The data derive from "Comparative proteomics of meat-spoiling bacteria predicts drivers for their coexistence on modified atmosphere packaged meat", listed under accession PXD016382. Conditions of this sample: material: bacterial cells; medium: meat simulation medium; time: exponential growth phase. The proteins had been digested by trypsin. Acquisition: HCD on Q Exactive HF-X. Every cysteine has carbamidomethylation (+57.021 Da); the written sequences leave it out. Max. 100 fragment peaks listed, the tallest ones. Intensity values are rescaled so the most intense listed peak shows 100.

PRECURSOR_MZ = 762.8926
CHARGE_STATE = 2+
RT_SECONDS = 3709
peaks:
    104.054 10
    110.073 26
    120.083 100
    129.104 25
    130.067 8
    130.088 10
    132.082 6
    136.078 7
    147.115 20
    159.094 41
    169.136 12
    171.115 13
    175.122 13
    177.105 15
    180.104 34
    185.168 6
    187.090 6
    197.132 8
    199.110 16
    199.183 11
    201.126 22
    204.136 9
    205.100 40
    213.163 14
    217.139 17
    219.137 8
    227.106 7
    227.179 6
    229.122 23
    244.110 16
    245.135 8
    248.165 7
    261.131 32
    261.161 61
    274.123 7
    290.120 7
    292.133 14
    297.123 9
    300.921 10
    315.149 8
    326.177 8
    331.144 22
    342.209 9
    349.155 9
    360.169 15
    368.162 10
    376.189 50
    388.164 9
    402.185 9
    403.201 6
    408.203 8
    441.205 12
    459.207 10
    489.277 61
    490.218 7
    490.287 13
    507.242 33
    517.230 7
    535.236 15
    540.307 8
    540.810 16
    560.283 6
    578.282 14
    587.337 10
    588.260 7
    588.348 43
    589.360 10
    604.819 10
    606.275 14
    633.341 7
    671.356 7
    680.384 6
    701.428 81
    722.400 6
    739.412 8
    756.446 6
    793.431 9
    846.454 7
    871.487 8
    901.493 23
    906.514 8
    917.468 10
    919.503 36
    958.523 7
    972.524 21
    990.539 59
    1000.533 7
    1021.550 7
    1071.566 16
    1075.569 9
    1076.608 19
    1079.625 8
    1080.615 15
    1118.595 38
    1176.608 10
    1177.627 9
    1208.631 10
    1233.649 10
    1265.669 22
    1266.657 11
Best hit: FGSGWAW[Dioxidation]LVLDGGK
Probability: 0.90
Modified residues: dioxidation on W7 | Calculated monoisotopic mass: 1523.7409 Da | Mass error: +19.5 ppm | Share of listed intensity explained: 60% | Cleavages seen: 12 of 13 | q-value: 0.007 | Precursor neutral mass: 1523.771 Da
Interpreted peaks:
120.083 → F immonium
701.428 → y7
261.161 → y3
489.277 → y5
990.539 → y9
376.189 → y4
588.348 → y6
159.094 → W immonium
205.100 → b2
919.503 → y8
507.242 → a5
129.104 → y1-18
901.493 → y8-18
229.122 → LD internal
331.144 → b4-18
201.126 → LD-28 internal
972.524 → y9-18
147.115 → y1
244.110 → GW internal
535.236 → b5
177.105 → a2
292.133 → b3
606.275 → b6
578.282 → a6
213.163 → LV internal
130.088 → y1-17
1233.649 → y11
1176.608 → y10
204.136 → y2
342.209 → y7-18^2
402.185 → SGWA internal
349.155 → b4
388.164 → GSGW internal
315.149 → GWA internal
517.230 → b5-18
274.123 → b3-18
588.260 → b6-18
290.120 → AW[Dioxidation] internal
187.090 → b2-18
403.201 → AW[Dioxidation]L internal
185.168 → LV-28 internal